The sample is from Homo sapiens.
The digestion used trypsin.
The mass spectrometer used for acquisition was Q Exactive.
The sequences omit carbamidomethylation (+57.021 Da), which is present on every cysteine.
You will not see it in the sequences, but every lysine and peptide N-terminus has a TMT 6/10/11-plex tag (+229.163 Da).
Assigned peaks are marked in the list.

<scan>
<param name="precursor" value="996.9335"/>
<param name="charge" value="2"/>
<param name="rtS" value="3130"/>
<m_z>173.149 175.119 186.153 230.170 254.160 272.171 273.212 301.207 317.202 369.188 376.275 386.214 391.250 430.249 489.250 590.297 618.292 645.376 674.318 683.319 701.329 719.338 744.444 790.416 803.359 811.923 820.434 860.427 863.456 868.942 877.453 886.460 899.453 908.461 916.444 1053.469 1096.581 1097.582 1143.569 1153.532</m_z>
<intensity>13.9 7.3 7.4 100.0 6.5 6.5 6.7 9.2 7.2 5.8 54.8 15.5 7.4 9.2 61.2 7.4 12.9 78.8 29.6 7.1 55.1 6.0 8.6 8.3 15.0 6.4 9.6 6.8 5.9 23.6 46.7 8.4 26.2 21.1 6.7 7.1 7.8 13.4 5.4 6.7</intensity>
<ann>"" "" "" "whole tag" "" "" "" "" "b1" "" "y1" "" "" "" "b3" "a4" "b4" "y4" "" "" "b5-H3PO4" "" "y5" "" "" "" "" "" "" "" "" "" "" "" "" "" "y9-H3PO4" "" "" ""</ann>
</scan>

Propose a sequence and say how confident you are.
SGDET[Phospho]PGS[Phospho]EVPGDK (confident)

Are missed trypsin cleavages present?
None.